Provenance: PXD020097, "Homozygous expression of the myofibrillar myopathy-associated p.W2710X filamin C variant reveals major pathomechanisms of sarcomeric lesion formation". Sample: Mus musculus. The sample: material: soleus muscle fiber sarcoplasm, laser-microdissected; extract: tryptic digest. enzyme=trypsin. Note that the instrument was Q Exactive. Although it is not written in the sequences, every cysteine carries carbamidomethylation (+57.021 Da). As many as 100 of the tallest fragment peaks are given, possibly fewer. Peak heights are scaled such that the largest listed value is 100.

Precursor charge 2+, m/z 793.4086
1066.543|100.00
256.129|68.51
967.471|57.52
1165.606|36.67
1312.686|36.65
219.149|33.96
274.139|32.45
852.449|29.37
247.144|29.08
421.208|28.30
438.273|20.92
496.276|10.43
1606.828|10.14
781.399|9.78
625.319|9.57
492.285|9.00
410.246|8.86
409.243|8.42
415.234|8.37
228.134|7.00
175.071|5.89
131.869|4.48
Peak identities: b2+ (175.07); int VF-CO (219.15); int AK[+27.9949] (228.13); int VF (247.14); b3-H2O+ (256.13); b3+ (274.14); y3+ (409.24); b4+ (421.21); y4+ (496.28); y5+ (625.32); y7+ (852.45); y8+ (967.47); y9+ (1066.54); y10+ (1165.61); y11+ (1312.69)
Proposed peptide: SSVFVVDAK[+27.9949]ESYVK
Match probability: 0.90
Modified residues: formylation on K9; Molecular formula: C72H112N16O24; Monoisotopic mass: 1584.8035 Da; Mass error: -0.6 ppm; Intensity explained: 87%; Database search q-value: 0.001; Neutral mass: 1584.803 Da